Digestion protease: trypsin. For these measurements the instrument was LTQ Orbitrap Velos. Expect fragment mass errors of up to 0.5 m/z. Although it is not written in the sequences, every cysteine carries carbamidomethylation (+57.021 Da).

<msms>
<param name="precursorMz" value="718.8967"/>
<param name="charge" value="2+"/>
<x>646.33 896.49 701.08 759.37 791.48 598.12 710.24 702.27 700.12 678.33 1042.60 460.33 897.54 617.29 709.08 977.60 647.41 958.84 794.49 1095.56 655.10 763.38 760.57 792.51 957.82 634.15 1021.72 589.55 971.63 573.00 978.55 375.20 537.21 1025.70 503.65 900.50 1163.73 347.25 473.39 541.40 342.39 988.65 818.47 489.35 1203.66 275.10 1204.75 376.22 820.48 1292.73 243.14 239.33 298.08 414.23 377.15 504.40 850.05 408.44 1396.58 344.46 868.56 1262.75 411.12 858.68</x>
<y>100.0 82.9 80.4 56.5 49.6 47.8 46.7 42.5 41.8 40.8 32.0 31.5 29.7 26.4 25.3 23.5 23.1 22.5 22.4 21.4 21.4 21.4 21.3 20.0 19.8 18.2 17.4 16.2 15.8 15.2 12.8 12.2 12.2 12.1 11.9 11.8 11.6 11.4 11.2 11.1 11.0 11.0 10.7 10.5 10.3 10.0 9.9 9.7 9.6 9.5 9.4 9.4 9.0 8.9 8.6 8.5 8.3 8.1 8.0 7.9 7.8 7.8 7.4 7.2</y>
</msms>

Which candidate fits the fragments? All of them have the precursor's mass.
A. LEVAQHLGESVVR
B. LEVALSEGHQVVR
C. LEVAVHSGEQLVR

A, i.e. LEVAQHLGESVVR. Matched b and y ions stand at 16 for A, 6 for B and 7 for C.

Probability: 99%
Peak identities: 646.33 -> y6, 896.49 -> y8, 759.37 -> y7, 791.48 -> b7, 598.12 -> y11^2, 710.24 -> parent-H2O^2, 678.33 -> b6, 460.33 -> y4, 897.54 -> y8 M+1, 977.60 -> b9, 647.41 -> y6 M+1, 1095.56 -> y10, 792.51 -> b7 M+1, 978.55 -> b9 M+1, 1163.73 -> b11, 541.40 -> b5, 489.35 -> b9^2, 820.48 -> a8, 243.14 -> b2, 1262.75 -> b12